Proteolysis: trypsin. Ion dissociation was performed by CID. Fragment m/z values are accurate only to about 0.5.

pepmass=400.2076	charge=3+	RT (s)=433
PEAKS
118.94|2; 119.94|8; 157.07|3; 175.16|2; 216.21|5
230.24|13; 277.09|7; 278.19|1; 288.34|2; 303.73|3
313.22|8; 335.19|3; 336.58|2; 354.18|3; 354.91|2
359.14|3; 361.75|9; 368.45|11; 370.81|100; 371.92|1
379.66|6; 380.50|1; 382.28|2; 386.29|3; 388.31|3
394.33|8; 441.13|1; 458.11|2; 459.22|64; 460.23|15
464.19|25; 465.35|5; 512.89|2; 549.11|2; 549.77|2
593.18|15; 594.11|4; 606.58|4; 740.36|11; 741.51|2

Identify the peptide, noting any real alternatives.
TK[TMT6plex]FEEC[Carbamidomethyl]R
Confidence: firm, 99%
Alternatives: none in contention

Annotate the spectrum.
335.19 y2, 464.19 y3, 593.18 y4, 740.36 y5, 370.81 y5 2+, 459.22 b2, 230.24 b2 2+, 606.58 b3, 303.73 b3 2+, 368.45 b4 2+, 157.07 y1-H2O, 288.34 y4-H2O 2+, 361.75 y5-H2O 2+, 394.33 precursor-H2O 3+, 119.94 immonium F, 460.23 b2 M+1, 465.35 y3 M+1, 594.11 y4 M+1, 741.51 y5 M+1

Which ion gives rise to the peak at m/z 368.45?
The signal at m/z 368.45 is annotated b4 2+: the first 4 residues (TKFE), charge 2+.

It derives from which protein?
Ran-specific GTPase-activating protein (RANBP1, P43487, Homo sapiens), residues 153 to 159 (other genes whose proteins hold it: 1).